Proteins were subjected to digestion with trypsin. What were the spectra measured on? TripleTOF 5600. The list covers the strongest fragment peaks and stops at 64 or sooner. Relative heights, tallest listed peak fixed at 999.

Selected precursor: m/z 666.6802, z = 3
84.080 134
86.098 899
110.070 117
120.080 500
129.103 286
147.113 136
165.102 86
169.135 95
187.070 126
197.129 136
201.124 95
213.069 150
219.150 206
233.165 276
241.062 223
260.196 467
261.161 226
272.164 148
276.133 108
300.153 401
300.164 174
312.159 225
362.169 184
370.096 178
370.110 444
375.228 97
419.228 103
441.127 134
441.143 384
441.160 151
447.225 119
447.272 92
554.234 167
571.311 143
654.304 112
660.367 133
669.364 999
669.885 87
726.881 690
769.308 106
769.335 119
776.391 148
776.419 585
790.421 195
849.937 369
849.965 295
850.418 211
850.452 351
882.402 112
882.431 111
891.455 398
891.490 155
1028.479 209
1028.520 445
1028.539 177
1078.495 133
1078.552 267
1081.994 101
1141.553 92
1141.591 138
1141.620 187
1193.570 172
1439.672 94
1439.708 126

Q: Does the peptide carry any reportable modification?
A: Yes. Present: carbamidomethylation on C13.

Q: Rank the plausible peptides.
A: ADIFVDPVLHTAC[Carbamidomethyl]ALDIK (99%)

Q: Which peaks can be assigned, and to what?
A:
y1 147.113
y2 260.196
y3 375.228
y7 790.421
y8 891.455
y9 1028.520
y10 1141.591
y10^2 571.311
y12^2 669.364
y13^2 726.881
y14^2 776.419
y15^2 849.937
b2 187.070
b3 300.153
b4 447.225
b13 1439.708
y1-H2O 129.103
y12-H2O^2 660.367
a3 272.164
a4 419.228
int. PV-CO 169.135
int. PV 197.129
int. IF-CO 233.165
int. IF 261.161
int. VDP 312.159
int. FVD 362.169
int. PVLH 447.272
immonium K-NH3 84.080
immonium L/I 86.098
immonium H 110.070
immonium F 120.080

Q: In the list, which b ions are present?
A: b2, b3, b4 and b13.

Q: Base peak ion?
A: The m/z 669.364 peak is y12^2, meaning the last 12 residues (PVLHTACALDIK), charge 2+.

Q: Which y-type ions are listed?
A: y1, y2, y3, y7, y8, y9, y10, y12, y13, y14 and y15.

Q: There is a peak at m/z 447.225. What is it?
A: What appears at m/z 447.225 is b4, namely the first 4 residues (ADIF), charge 1+.